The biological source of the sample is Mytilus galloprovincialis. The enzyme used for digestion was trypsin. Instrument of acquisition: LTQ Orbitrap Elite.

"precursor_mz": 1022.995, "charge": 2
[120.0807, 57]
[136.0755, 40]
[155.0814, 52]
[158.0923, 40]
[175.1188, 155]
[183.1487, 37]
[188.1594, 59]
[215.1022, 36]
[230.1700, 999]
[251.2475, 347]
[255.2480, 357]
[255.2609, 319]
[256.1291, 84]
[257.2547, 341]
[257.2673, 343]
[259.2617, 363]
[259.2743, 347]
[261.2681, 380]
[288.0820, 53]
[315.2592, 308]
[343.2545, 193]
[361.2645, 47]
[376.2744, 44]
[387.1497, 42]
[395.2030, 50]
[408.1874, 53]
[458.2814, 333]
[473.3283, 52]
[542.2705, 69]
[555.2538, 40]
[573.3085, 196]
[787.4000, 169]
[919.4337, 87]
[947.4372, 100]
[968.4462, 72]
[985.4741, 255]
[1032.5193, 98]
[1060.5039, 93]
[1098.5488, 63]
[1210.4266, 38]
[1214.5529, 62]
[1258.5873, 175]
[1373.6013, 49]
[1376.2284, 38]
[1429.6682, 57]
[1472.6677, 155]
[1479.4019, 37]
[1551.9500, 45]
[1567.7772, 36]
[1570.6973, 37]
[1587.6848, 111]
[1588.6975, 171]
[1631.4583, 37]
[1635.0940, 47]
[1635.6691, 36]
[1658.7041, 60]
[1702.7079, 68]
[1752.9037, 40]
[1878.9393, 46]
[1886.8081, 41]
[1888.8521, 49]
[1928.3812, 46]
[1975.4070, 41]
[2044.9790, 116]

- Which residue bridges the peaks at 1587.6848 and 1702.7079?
  Between the peaks lies a gap of 115.0231, matching asparagine (N) with deamidation, for which the residue mass is 115.0269.

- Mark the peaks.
  * 120.08 = immonium F
* 136.08 = immonium Y
* 158.09 = y1-NH3
* 175.12 = y1
* 230.17 = whole tag
* 256.13 = internal PGT
* 315.26 = a1
* 343.25 = b1
* 395.20 = y3
* 458.28 = b2
* 542.27 = y4
* 573.31 = b3
* 787.40 = b5
* 919.43 = a6
* 947.44 = b6
* 968.45 = y9-NH3
* 985.47 = y9
* 1032.52 = a7
* 1060.50 = b7
* 1098.55 = y10
* 1258.59 = y11
* 1373.60 = y12
* 1472.67 = y13
* 1570.70 = y14-NH3
* 1587.68 = y14
* 1588.70 = y14 M+1
* 1702.71 = y15
* 2044.98 = prec

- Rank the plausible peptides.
  (+229.16)-IN(+0.98)DVDC(+57.02)LPGTSTFGYR [99%]

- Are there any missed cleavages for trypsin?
  Zero missed sites.

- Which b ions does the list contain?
  b1, b2, b3, b5, b6 and b7.

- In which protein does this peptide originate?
  NADH dehydrogenase (Ubiquinone) 1 beta subcomplex subunit 2 (MGAL_10B053600, A0A8B6FUE6), residues 38 to 53.

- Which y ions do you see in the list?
  y1, y3, y4, y9, y10, y11, y12, y13, y14 and y15.